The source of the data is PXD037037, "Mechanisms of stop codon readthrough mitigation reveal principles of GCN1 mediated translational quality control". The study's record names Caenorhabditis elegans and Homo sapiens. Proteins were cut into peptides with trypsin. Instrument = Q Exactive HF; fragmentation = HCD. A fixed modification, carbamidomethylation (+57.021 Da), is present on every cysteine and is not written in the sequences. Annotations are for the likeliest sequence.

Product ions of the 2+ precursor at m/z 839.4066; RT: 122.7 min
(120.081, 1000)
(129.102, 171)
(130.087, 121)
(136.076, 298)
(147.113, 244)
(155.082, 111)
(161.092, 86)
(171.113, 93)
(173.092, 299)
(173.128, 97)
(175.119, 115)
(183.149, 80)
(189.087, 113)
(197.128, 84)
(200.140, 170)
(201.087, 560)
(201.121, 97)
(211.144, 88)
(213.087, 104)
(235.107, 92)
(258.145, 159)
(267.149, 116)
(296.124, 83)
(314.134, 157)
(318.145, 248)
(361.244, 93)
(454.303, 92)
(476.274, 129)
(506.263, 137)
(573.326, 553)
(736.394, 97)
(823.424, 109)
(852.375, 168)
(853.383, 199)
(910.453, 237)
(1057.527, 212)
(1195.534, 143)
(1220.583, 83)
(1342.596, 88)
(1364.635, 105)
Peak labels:
y1 147.113
y3 361.244
y4 476.274
y5 573.326
y6 736.394
y7 823.424
y8 910.453
y9 1057.527
y10 1220.583
y12 1364.635
b2 201.087
y1-H2O 129.102
y1-NH3 130.087
a2 173.092
internal LG 171.113
internal PD 213.087
internal FS 235.107
internal LGS 258.145
internal PDT-H2O 296.124
internal PDT 314.134
imm. F 120.081
imm. Y 136.076
Top hit: AELGSYFSSYPDTIK - 99%
Molecular formula: C77H112N16O26
Monoisotopic mass: 1676.7934 Da
Precursor error: +3.1 ppm
Share of listed intensity explained: 69%
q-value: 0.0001
From protein: Peptidase C1A papain C-terminal domain-containing protein (cpr-9, Q20950)
Position in protein: 53-67
Neutral mass: 1676.799 Da
Stretches of unproven order: A1-E2, G4-S5, T13-I14